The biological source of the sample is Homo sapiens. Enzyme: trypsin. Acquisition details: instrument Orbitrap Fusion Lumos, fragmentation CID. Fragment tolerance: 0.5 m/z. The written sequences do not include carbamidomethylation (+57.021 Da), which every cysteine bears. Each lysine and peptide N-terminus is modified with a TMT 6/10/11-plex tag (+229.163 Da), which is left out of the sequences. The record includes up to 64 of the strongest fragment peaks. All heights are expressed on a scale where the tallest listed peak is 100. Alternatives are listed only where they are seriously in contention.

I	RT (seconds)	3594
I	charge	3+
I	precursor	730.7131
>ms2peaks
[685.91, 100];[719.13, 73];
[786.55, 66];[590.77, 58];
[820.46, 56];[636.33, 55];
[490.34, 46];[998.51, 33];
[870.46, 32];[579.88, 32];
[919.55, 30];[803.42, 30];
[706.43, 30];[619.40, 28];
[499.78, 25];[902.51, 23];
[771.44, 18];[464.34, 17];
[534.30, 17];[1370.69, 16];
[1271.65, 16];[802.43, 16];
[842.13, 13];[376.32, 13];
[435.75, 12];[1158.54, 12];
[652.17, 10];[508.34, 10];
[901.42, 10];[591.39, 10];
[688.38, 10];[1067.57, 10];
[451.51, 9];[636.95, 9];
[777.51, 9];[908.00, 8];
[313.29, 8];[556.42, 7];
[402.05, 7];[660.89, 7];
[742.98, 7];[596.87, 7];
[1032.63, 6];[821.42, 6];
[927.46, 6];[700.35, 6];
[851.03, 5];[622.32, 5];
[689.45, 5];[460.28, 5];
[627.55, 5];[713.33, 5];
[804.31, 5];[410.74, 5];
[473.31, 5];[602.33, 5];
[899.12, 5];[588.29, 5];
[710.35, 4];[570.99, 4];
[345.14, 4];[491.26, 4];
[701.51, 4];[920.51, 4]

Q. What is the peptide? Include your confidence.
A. DPNSQVGACIVNSENK [firm, 99%]

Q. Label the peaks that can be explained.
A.
685.91 → b11(2+)
786.55 → b13(2+)
820.46 → y5
636.33 → b10(2+)
490.34 → y2
998.51 → b8
870.46 → b6
579.88 → b9(2+)
919.55 → y6
803.42 → y5-NH3
706.43 → y4
619.40 → y3
499.78 → b8(2+)
902.51 → y6-NH3
771.44 → b5
464.34 → b7(2+)
1370.69 → b11
1271.65 → b10
802.43 → y5-H2O
842.13 → b14-H2O(2+)
376.32 → y1
435.75 → b6(2+)
1158.54 → b9
901.42 → y6-H2O
688.38 → y4-H2O
777.51 → b13-H2O(2+)
908.00 → b15(2+)
556.42 → b3
660.89 → y10(2+)
742.98 → b12(2+)
596.87 → y8(2+)
1032.63 → y7
821.42 → y5 M+1
927.46 → b7
851.03 → b14(2+)
460.28 → y6(2+)
804.31 → y5-NH3 M+1
410.74 → y5(2+)
473.31 → y2-NH3
602.33 → y3-NH3
899.12 → b15-H2O(2+)
710.35 → y11(2+)
570.99 → b9-H2O(2+)
345.14 → b1
491.26 → y2 M+1
920.51 → y6 M+1

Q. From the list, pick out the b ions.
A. b1, b3, b5, b6, b7, b8, b9, b10, b11, b12, b13, b14 and b15.

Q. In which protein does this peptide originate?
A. Deoxycytidylate deaminase (DCTD, P32321), residues 32 to 47.